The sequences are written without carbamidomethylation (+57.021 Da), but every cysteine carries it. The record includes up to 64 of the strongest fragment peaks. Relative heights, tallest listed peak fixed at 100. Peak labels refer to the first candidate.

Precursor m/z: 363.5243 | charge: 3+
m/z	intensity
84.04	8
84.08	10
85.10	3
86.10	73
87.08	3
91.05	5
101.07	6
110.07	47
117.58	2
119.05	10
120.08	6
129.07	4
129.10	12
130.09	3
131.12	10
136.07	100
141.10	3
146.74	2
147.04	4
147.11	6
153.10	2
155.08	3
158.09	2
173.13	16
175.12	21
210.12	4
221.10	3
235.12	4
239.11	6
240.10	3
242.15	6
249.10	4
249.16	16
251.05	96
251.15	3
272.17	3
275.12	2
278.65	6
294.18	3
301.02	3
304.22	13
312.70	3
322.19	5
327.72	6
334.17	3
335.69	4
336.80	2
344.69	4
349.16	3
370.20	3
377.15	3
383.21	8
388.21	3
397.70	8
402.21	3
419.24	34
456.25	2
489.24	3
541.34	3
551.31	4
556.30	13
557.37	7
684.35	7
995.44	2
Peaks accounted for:
| m/z | ion |
|---|---|
| 175.12 | y1 |
| 322.19 | y2 |
| 419.24 | y3 |
| 210.12 | y3 2+ |
| 556.30 | y4 |
| 278.65 | y4 2+ |
| 684.35 | y5 |
| 158.09 | y1-NH3 |
| 402.21 | y3-NH3 |
| 334.17 | y5-NH3 2+ |
| 249.16 | a2 |
| 235.12 | int. HP |
| 242.15 | int. LQ |
| 370.20 | int. LQQ |
| 84.04 | imm. Q-NH3 |
| 86.10 | imm. L/I |
| 101.07 | imm. Q |
| 110.07 | imm. H |
| 120.08 | imm. F |
| 136.07 | imm. Y |
Possible sequences:
#1 YLQQHPFR [confident]
PTMs: none | Monoisotopic mass: 1087.5563 Da | Matched intensity: 55% | Cleavages seen: 5 of 7 | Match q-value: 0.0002 | From protein: Putative Universal stress protein (NITMOv2_3831, A0A0K2GGY3) | Species: Nitrospira moscoviensis | Observed mass: 1087.551 Da | Residues the ladder does not order: Y1-Q3

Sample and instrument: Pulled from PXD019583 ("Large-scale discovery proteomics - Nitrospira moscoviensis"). The sample was sourced from Nitrospira moscoviensis. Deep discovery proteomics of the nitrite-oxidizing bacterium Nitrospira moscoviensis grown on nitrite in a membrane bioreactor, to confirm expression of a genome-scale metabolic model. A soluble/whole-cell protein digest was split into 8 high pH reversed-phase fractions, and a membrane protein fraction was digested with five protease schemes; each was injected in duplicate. Conditions of this sample: run type: fraction series; strain: M-1; genome: NZ_CP011801.1; material: cells; medium: NOB mineral salts medium with nitrite; setting: membrane bioreactor, steady state; extract: soluble protein fraction, high pH reversed-phase fractionated; fraction: high pH fraction 5. Enzymatic digestion was performed using trypsin. Instrument | Q Exactive.